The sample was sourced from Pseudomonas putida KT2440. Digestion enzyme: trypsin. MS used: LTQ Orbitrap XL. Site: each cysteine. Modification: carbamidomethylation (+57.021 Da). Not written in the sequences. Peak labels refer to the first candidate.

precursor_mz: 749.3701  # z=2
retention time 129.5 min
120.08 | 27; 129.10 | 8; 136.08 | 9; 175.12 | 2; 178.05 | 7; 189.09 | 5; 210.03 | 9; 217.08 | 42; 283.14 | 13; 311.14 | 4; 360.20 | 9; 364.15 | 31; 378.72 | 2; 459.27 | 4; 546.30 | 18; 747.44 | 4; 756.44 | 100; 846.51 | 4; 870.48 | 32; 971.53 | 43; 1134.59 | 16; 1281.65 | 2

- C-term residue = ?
  Arginine, written R.

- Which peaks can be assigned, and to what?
  y1 at 175.12, y3 at 360.20, y4 at 459.27, y5 at 546.30, y7 at 756.44, y7++ at 378.72, y8 at 870.48, y9 at 971.53, y10 at 1134.59, y11 at 1281.65, b2 at 217.08, b3 at 364.15, a2 at 189.09, int FY-CO at 283.14, int FY at 311.14, imm(F) at 120.08, imm(Y) at 136.08

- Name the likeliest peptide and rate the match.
  SEFYTNPISVNAR
Est. probability: 99%